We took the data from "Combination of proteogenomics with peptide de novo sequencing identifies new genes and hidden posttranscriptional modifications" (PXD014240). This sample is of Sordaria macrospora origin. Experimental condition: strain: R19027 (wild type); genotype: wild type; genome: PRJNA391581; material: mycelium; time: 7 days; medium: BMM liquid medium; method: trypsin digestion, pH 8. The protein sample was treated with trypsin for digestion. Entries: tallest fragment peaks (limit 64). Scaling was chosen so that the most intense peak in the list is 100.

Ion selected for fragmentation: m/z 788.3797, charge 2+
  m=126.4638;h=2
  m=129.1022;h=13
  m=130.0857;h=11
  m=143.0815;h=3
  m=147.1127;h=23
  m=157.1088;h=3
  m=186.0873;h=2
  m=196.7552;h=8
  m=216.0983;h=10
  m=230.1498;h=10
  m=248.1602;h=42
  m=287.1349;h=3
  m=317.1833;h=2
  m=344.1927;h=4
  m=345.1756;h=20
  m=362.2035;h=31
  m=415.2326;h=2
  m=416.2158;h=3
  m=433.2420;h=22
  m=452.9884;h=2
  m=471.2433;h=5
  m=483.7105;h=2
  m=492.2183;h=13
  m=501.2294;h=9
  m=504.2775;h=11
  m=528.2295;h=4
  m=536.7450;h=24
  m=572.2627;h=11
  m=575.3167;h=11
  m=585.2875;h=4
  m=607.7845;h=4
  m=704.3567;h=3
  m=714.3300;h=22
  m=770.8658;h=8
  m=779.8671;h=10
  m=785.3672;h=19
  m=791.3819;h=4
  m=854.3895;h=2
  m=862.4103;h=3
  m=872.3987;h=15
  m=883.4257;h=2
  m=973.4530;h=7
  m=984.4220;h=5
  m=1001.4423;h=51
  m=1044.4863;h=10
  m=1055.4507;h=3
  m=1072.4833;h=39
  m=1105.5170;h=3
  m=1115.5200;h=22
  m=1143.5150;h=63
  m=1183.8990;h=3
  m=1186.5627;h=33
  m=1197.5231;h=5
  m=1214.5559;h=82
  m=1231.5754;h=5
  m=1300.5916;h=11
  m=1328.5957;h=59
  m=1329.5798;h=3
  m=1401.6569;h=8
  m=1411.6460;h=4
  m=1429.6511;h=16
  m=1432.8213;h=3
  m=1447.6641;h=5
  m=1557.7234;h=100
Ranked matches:
- RWQNEASEAAANTK (99%)
Modified residues: none | Mass error: +0.7 ppm | Matched intensity: 83% | Species: Sordaria macrospora | Residues the ladder does not order: R1-Q3
Fragment ions: 129.1022 [y(1)-H2O], 130.0857 [y(1)-NH3], 143.0815 [AA internal], 147.1127 [y(1)], 186.0873 [AN internal], 216.0983 [NT internal], 230.1498 [y(2)-H2O], 248.1602 [y(2)], 287.1349 [ANT internal], 344.1927 [y(3)-H2O], 345.1756 [y(3)-NH3], 362.2035 [y(3)], 415.2326 [y(4)-H2O], 416.2158 [y(4)-NH3], 433.2420 [y(4)], 471.2433 [b(3)], 492.2183 [b(8)-H2O^2], 501.2294 [b(8)^2], 504.2775 [y(5)], 528.2295 [b(9)-NH3^2], 536.7450 [b(9)^2], 572.2627 [b(10)^2], 575.3167 [y(6)], 585.2875 [b(4)], 607.7845 [b(11)^2], 704.3567 [y(7)], 714.3300 [b(5)], 779.8671 [p-NH3^2], 785.3672 [b(6)], 791.3819 [y(8)], 854.3895 [b(7)-H2O], 872.3987 [b(7)], 973.4530 [y(10)-H2O], 984.4220 [b(8)-NH3], 1001.4423 [b(8)], 1044.4863 [a(9)], 1055.4507 [b(9)-NH3], 1072.4833 [b(9)], 1105.5170 [y(11)], 1115.5200 [a(10)], 1143.5150 [b(10)], 1186.5627 [a(11)], 1197.5231 [b(11)-NH3], 1214.5559 [b(11)], 1328.5957 [b(12)], 1401.6569 [a(13)], 1411.6460 [b(13)-H2O], 1429.6511 [b(13)]